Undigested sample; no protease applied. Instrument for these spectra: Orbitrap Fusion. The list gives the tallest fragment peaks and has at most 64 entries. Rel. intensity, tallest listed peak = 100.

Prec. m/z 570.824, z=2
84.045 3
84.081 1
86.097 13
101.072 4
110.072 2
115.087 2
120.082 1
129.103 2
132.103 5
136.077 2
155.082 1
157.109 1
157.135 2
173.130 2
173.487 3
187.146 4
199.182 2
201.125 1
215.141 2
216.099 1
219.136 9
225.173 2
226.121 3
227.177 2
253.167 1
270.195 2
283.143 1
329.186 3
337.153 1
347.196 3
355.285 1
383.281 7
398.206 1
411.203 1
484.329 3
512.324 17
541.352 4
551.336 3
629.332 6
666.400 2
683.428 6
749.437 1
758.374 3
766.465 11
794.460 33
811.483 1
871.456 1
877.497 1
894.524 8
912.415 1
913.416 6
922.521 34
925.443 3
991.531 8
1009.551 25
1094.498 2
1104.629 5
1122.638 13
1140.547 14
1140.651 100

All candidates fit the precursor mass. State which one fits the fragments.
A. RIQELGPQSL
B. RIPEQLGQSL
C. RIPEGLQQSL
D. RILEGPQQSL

D
Compare the matched b and y ions: 8 for A, 8 for B, 9 for C and 13 for D.

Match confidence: 99%
What each peak is: 84.045 is Imm-E-H2O, 86.097 is Imm-L/I, 101.072 is Imm-Q, 132.103 is y1, 155.082 is internal GP, 199.182 is internal IL-CO, 201.125 is y2-H2O, 216.099 is internal QS, 219.136 is y2, 226.121 is internal PQ, 227.177 is internal IL, 253.167 is b2-NH3, 270.195 is b2, 283.143 is internal GPQ, 329.186 is y3-H2O, 347.196 is y3, 355.285 is a3, 383.281 is b3, 411.203 is internal GPQQ, 484.329 is a4, 512.324 is b4, 551.336 is b5-H2O, 629.332 is y6, 666.400 is b6, 758.374 is y7, 766.465 is a7, 794.460 is b7, 871.456 is y8, 894.524 is a8, 922.521 is b8, 1009.551 is b9, 1140.651 is p